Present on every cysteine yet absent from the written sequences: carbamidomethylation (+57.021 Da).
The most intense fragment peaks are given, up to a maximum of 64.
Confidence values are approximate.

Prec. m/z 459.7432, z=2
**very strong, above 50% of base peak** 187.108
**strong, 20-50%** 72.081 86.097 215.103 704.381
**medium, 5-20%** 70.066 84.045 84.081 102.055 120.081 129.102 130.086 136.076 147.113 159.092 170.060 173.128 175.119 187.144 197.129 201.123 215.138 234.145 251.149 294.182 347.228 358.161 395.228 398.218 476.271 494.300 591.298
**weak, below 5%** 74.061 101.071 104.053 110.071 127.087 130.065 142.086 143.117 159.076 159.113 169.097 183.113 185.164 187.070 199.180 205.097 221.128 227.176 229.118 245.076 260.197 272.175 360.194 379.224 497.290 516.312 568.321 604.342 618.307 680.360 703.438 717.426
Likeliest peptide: DVIDELSK
Match probability: 99%
Modified residues: none
Elemental formula: C39H67N9O16
Calculated mass: 917.4706 Da
Precursor error: +1.4 ppm
Share of listed intensity explained: 62%
Backbone bonds with an ion: 6 of 7
Residues the ladder does not order: D1-V2
Assigned peaks:
| m/z | ion |
|---|---|
| 72.08 | imm V |
| 84.05 | imm E-H2O |
| 84.08 | imm K-NH3 |
| 86.10 | imm L/I |
| 102.06 | imm E |
| 129.10 | y1-H2O+ |
| 130.09 | y1-NH3+ |
| 147.11 | y1+ |
| 173.13 | int(LS-CO) |
| 183.11 | int(LS-H2O) |
| 187.11 | a2+ |
| 201.12 | int(LS) |
| 215.10 | b2+ |
| 229.12 | int(ID) |
| 234.15 | y2+ |
| 245.08 | int(DE) |
| 347.23 | y3+ |
| 358.16 | int(IDE) |
| 476.27 | y4+ |
| 591.30 | y5+ |
| 704.38 | y6+ |
Likely interfering peptide: IHFVAEGEVTFK, 3+, precursor 459.58. Ions: b2+ 251.15, y2+ 294.18, y3+ 395.23, b3+ 398.22, y4+ 494.30, b4+ 497.29, b5+ 568.32, y6+ 680.36

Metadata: Sample organism: Psylliodes chrysocephalus. Experimental condition: material: whole body, adult females (pool of 4). Enzyme: trypsin. Spectra from Q Exactive, fragmentation method HCD.